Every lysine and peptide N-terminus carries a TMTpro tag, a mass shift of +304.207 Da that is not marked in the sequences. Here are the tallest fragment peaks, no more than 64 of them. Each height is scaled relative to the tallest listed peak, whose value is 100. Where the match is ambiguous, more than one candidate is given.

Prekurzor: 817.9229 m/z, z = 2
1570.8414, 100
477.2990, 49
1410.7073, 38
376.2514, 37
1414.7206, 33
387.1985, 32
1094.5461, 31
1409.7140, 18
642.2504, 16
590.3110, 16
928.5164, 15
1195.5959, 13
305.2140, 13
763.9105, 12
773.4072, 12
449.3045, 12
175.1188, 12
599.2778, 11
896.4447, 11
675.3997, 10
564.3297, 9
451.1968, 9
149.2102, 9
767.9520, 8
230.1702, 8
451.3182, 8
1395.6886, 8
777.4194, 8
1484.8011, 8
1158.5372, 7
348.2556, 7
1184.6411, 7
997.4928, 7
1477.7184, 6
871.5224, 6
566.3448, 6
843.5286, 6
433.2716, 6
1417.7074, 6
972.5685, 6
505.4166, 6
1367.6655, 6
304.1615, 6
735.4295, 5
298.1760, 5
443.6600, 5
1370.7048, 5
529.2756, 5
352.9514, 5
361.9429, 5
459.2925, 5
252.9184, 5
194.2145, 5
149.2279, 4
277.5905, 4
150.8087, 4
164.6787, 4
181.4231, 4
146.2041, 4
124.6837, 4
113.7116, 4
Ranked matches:
1. ATPTPVTPDM[Oxidation]ER (confidence 99%)
Share of listed intensity explained: 41%
Cleavages seen: 8 of 11
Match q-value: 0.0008
Source protein: Nebulin (Neb, A0A571BF58)
Taxon: Mus musculus
Observed mass: 1633.831 Da
Peak annotations:
1570.8414, 100 <?>
477.2990, 49 <b2>
1410.7073, 38 <?>
376.2514, 37 <b1>
1414.7206, 33 <?>
387.1985, 32 <y3-CH4SO>
1094.5461, 31 <y10-CH4SO>
1409.7140, 18 <?>
642.2504, 16 <?>
590.3110, 16 <?>
928.5164, 15 <?>
1195.5959, 13 <y11-CH4SO>
305.2140, 13 <whole tag>
763.9105, 12 <?>
773.4072, 12 <?>
449.3045, 12 <a2>
175.1188, 12 <y1>
599.2778, 11 <y5-CH4SO>
896.4447, 11 <y8-CH4SO>
675.3997, 10 <b4>
564.3297, 9 <?>
451.1968, 9 <y3>
149.2102, 9 <?>
767.9520, 8 <?>
230.1702, 8 <?>
451.3182, 8 <?>
1395.6886, 8 <?>
777.4194, 8 <?>
1484.8011, 8 <?>
1158.5372, 7 <y10>
348.2556, 7 <a1>
1184.6411, 7 <b9>
997.4928, 7 <y9-CH4SO>
1477.7184, 6 <?>
871.5224, 6 <b6>
566.3448, 6 <?>
843.5286, 6 <a6>
433.2716, 6 <?>
1417.7074, 6 <?>
972.5685, 6 <b7>
505.4166, 6 <?>
1367.6655, 6 <?>
304.1615, 6 <y2>
735.4295, 5 <?>
298.1760, 5 <TPV internal>
443.6600, 5 <?>
1370.7048, 5 <?>
529.2756, 5 <?>
352.9514, 5 <?>
361.9429, 5 <?>
459.2925, 5 <b2-H2O>
252.9184, 5 <?>
194.2145, 5 <?>
149.2279, 4 <?>
277.5905, 4 <?>
150.8087, 4 <?>
164.6787, 4 <?>
181.4231, 4 <?>
146.2041, 4 <?>
124.6837, 4 <?>
113.7116, 4 <?>

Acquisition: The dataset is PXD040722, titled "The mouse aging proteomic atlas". The sample derives from Mus musculus. Recorded for this sample: strain: C57BL/6J; genotype: wild type; mixed in run: ages 6, 15, 24 and 30 months. Enzyme: trypsin. Acquired on Orbitrap Fusion Lumos.